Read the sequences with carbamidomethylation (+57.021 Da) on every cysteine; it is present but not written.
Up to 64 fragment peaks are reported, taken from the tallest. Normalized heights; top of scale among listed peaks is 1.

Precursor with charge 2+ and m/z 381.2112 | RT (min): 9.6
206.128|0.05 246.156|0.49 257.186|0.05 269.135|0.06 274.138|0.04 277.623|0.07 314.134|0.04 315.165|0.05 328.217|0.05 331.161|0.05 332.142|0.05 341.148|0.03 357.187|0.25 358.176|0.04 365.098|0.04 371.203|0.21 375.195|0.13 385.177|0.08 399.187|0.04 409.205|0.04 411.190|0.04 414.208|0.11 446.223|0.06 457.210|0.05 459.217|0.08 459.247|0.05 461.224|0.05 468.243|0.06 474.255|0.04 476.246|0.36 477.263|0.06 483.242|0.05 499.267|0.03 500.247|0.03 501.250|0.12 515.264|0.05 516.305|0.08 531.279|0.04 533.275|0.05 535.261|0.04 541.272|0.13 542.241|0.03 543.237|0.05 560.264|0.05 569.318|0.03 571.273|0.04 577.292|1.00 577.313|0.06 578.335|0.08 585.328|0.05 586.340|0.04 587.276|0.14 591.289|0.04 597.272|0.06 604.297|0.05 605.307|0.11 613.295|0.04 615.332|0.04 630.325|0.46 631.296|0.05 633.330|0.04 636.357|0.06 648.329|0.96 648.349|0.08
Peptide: LATTEAR
Probability: 0.99
Modifications: none; Elemental formula: C31H56N10O12; Calculated monoisotopic mass: 760.4079 Da; Precursor error: -0.1 ppm; Cleavages seen: 5 of 6; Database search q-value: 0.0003; Protein match: Division plane positioning ATPase MipZ (mipZ, A0A0H3CA70); Location: 188-194; Protein's organism: Caulobacter vibrioides; Observed mass: 760.408 Da
Peak labels:
246.156: y2
375.195: y3
476.246: y4
577.292: y5
648.329: y6
357.187: y3-H2O
358.176: y3-NH3
459.217: y4-NH3
560.264: y5-NH3
630.325: y6-H2O
631.296: y6-NH3
274.138: internal ATT
314.134: internal TTE-H2O
332.142: internal TTE

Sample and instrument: The material is from Caulobacter vibrioides NA1000. Experimental condition: strain: NA1000; medium: PYE. Digestion of the proteins employed trypsin. Acquisition instrument: timsTOF Pro.